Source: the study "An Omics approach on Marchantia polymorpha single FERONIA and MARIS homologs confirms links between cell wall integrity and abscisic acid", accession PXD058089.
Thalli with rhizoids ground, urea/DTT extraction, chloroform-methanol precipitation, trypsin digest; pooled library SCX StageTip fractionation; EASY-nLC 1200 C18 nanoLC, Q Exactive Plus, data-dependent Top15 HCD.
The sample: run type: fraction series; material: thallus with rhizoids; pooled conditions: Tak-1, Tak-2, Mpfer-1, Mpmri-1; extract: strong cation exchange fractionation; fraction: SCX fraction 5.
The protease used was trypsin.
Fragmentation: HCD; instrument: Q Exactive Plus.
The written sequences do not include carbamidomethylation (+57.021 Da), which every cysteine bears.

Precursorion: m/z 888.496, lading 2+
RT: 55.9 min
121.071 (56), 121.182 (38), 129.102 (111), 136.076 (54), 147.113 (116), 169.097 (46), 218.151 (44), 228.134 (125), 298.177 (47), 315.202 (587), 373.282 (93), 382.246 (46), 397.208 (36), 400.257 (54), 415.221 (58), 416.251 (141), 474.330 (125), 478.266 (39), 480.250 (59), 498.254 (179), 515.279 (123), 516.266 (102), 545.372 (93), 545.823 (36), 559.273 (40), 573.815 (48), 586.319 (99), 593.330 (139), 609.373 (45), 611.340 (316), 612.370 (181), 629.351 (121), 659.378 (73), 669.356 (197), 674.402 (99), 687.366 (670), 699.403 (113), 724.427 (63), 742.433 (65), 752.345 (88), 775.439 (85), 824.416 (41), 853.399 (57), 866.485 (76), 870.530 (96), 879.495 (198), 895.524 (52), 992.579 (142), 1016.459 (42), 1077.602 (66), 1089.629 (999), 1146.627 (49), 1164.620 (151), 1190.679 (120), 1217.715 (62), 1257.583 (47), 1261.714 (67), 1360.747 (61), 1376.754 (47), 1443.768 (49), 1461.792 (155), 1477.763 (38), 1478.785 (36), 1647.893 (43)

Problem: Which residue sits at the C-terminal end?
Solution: K = lysine.

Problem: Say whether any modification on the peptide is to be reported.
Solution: No, there is none to report.

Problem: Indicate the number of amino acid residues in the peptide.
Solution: The peptide is 18 residues long.

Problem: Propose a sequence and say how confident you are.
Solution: KGLTDATPPPVSPVTPAK [99%]

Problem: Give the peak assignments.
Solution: 147.11 y1+, 218.15 y2+, 315.20 y3+, 416.25 y4+, 612.37 y6+, 699.40 y7+, 895.52 y9+, 992.58 y10+, 1089.63 y11+, 1190.68 y12+, 1261.71 y13+, 1647.89 y17+, 400.26 b4+, 515.28 b5+, 586.32 b6+, 687.37 b7+, 1077.60 b11+, 1164.62 b12+, 1360.75 b14+, 1461.79 b15+, 129.10 y1-H2O+, 298.18 y3-NH3+, 169.10 b2-NH3+, 382.25 b4-H2O+, 498.25 b5-NH3+, 669.36 b7-H2O+, 573.82 b12-H2O++, 879.50 precursor-H2O++, 478.27 internal PPPVS

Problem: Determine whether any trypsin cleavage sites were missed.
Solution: 1, after K1.

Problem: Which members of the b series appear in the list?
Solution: b4, b5, b6, b7, b11, b12, b14 and b15.

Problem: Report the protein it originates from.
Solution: Uncharacterized protein (AXG93_949s1020, A0A176W0B5), residues 98 to 115; number of other genes with the same peptide: 1.